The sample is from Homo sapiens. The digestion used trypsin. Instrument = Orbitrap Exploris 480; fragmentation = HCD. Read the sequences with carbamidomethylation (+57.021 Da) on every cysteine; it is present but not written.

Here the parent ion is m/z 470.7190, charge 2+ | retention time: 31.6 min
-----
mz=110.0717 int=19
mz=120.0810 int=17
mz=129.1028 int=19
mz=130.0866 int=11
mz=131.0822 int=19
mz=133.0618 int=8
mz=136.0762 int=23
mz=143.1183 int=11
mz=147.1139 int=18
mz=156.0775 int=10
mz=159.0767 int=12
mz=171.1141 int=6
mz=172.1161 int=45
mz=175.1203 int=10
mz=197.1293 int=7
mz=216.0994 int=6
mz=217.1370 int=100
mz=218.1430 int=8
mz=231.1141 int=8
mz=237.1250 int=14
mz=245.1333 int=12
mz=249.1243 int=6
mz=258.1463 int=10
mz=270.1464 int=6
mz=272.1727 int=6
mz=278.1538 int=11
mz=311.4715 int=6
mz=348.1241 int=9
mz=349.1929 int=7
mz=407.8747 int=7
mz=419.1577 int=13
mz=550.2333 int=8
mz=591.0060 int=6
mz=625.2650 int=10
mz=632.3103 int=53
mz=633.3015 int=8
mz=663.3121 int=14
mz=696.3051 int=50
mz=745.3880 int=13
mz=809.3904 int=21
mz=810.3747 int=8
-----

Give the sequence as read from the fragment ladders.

Precursor record: m/z 470.7190 | charge 2+ | neutral mass 939.423 Da.

y series from the C-terminal end, starting value H2O + H+ (19.018):
y1 147.1139: +128.0961 = K
y2 278.1538: +131.0399 = M
y3 349.1929: +71.0391 = A
y5 625.2650: +276.0721 = tentatively E + M(+15.99), order unknown
y6 696.3051: +71.0401 = A
y7 809.3904: +113.0853 = L/I
Gap between the last y ion and the whole peptide (MH+): 131.04 = M

Result: MLA<gap 276.0721>AMK, incomplete where a mass is shown. L is written for L/I.

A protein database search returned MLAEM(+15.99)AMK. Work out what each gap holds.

Gap 276.0721 -> EM(+15.99) (276.078)
The peptide's calculated mass is 939.423 Da.

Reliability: 99%
Labelled peaks: y1-H2O at 129.1028, y1-NH3 at 130.0866, y1 at 147.1139, a2 at 217.1370, a2 M+1 at 218.1430, b2 at 245.1333, y2 at 278.1538, int. AEM(+15.99) at 348.1241, y3 at 349.1929, int. AEM(+15.99)A at 419.1577, y5 at 625.2650, y6-CH4SO at 632.3103, y6 at 696.3051, y7-CH4SO at 745.3880, y7 at 809.3904